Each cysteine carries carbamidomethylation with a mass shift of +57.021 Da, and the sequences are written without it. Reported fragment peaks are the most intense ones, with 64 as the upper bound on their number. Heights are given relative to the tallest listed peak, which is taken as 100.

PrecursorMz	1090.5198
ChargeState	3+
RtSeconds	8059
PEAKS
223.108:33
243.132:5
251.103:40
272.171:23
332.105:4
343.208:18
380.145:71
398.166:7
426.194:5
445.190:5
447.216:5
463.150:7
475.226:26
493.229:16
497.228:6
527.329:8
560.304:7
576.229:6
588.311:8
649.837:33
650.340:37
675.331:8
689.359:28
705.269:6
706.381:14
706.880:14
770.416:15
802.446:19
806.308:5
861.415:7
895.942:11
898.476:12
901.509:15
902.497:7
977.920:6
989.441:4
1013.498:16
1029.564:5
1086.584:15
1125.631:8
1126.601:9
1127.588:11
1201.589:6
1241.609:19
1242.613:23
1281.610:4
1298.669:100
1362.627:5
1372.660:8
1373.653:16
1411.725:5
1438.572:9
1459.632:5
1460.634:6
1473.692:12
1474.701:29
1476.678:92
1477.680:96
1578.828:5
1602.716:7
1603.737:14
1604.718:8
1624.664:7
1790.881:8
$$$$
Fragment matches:
| m/z | ion |
|---|---|
| 380.145 | internal SYE |
| 398.166 | internal PDGQ |
| 475.226 | y4 |
| 493.229 | internal SYEL |
| 588.311 | y5 |
| 649.837 | y12^2 |
| 650.340 | y12^2 iso1 |
| 689.359 | y6 |
| 706.381 | y13^2 |
| 706.880 | y13^2 iso1 |
| 802.446 | y7 |
| 895.942 | y16^2 |
| 901.509 | y8 |
| 977.920 | b18-17^2 |
| 1029.564 | y9 |
| 1086.584 | y10 |
| 1298.669 | y12 |
| 1474.701 | b28-18^2 |
| 1790.881 | y16 |
Top candidate: [Acetyl]-QEMAMAASSSSVEKSYELPDGQVITIGNER (probable, 90%)
Modifications: acetylation on the N-terminus; Molecular formula: C136H221N37O52S2; Monoisotopic mass: 3268.5228 Da; Precursor mass error: +4.5 ppm; Share of listed intensity explained: 42%; Bond coverage: 10 of 29; Source protein: Putative beta-actin-like protein 3 (POTEKP, Q9BYX7); Taxon: Homo sapiens; Measured neutral mass: 3268.538 Da

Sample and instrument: The sample was prepared from Homo sapiens. Sample conditions: material: cell lysate tryptic digest; method: 1D RP UHPLC-MS/MS, 240 min gradient. Which fragmentation method? HCD.